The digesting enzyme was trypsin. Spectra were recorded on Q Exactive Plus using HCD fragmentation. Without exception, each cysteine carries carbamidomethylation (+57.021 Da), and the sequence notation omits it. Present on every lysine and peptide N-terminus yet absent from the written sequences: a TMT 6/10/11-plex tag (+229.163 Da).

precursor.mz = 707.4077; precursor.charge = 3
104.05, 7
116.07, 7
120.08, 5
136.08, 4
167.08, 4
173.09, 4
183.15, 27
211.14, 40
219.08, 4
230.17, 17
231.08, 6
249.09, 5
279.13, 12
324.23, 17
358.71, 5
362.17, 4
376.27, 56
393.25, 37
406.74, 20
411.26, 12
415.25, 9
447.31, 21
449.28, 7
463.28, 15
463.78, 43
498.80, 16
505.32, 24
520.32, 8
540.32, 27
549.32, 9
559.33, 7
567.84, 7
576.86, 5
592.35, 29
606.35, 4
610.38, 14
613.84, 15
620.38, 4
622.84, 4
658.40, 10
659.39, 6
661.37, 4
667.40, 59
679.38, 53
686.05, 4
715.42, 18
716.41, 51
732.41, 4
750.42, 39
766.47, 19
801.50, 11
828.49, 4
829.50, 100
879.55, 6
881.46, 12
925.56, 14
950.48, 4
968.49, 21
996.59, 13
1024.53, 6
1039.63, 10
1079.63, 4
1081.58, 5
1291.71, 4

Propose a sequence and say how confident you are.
{"IASSAGIPLLSMASSEK": "very high"}

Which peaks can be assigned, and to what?
M immonium 104.05 | internal-IP-CO 183.15 | internal-IP 211.14 | internal-SM 219.08 | tag ion 230.17 | internal-IPL 324.23 | y1 376.27 | internal-PLLS 411.26 | y2 505.32 | y3 592.35 | b5 659.39 | y4-H2O 661.37 | y4 679.38 | b6 716.41 | y5-H2O 732.41 | y5 750.42 | a7 801.50 | b7 829.50 | y6 881.46 | y7-H2O 950.48 | y7 968.49 | b9 1039.63 | y8 1081.58 | y10 1291.71

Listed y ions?
y1, y2, y3, y4, y5, y6, y7, y8 and y10.

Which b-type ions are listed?
b5, b6, b7 and b9.